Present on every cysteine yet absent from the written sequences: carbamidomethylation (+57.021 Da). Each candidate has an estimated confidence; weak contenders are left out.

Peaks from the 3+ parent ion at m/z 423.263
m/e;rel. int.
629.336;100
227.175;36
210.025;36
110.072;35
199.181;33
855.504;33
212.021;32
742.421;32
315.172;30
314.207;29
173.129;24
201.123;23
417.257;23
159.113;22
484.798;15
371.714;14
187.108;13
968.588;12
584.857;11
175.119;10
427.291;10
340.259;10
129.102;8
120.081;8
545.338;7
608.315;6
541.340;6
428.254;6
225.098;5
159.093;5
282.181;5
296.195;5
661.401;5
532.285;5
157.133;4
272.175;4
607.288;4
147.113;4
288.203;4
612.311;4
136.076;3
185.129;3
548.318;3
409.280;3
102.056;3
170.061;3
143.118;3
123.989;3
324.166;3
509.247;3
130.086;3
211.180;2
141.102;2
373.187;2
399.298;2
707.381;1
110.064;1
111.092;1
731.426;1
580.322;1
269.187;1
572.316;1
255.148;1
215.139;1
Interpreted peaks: 175.119 is y1 +R; 417.257 is y3 +KN; 532.285 is y4 +D; 629.336 is y5 +P; 315.172 is y5^2; 742.421 is y6 +L; 371.714 is y6^2; 855.504 is y7 +L; 428.254 is y7^2; 968.588 is y8 +L; 484.798 is y8^2; 541.340 is y9^2 +L; 584.857 is y10^2 +S; 187.108 is b2 +VS; 612.311 is y5-NH3; 282.181 is b3-H2O; 159.113 is a2; 173.129 is internal-SL-CO; 199.181 is internal-LL-CO; 201.123 is internal-SL; 227.175 is internal-LL; 296.195 is internal-SLL-H2O; 314.207 is internal-SLL; 340.259 is internal-LLL; 427.291 is internal-SLLL
Putative peptide: VSLLLLPDKNR, 99%
PTMs: none
Monoisotopic mass: 1266.7660 Da
Intensity explained: 70%
Species: Homo sapiens

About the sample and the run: Sample organism: Homo sapiens. Experimental condition: material: lung tissue; clinical group: lung adenocarcinoma tumor; method: nanoLC-MS/MS, Q Exactive Plus, data-dependent, label-free. Fragmentation by HCD.